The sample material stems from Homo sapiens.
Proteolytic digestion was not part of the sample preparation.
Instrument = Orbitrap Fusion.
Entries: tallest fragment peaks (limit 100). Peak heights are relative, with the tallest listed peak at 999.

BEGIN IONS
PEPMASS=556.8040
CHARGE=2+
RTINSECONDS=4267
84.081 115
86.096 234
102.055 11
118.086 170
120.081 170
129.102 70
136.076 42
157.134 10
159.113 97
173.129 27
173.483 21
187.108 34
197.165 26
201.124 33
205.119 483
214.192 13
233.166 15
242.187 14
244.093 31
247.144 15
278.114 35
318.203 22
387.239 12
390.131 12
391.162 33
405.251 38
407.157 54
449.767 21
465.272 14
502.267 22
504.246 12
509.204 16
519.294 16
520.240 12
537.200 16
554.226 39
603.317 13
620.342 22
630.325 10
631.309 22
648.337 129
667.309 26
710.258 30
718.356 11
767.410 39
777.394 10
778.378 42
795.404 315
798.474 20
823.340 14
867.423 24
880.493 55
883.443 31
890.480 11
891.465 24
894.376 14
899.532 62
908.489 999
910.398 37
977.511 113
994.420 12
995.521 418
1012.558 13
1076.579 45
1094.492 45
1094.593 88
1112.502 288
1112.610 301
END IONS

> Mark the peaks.
118.086 (y1); 205.119 (y2); 318.203 (y3); 465.272 (y4); 242.187 (b2); 405.251 (b3); 519.294 (b4); 648.337 (b5); 795.404 (b6); 908.489 (b7); 995.521 (b8); 187.108 (y2-18); 387.239 (b3-18); 502.267 (b4-17); 630.325 (b5-18); 631.309 (b5-17); 777.394 (b6-18); 778.378 (b6-17); 890.480 (b7-18); 891.465 (b7-17); 977.511 (b8-18); 214.192 (a2); 620.342 (a5); 767.410 (a6); 880.493 (a7); 173.129 (internal IS-28); 201.124 (internal IS); 244.093 (internal NE); 278.114 (internal YN); 391.162 (internal NEF); 407.157 (internal YNE); 504.246 (internal NEFI); 520.240 (internal IYNE); 554.226 (internal YNEF); 84.081 (K-17 immonium); 86.096 (L/I immonium); 102.055 (E immonium); 120.081 (F immonium); 136.076 (Y immonium)

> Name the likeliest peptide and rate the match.
KIYNEFISV (99%)

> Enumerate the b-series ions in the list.
b2, b3, b4, b5, b6, b7 and b8.

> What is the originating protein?
Regulator of G-protein signaling 4 (RGS4, P49798), residues 113 to 121.

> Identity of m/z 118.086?
mz=118.086; ion=y1; description=the last residue (V), charge 1+

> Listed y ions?
y1, y2, y3 and y4.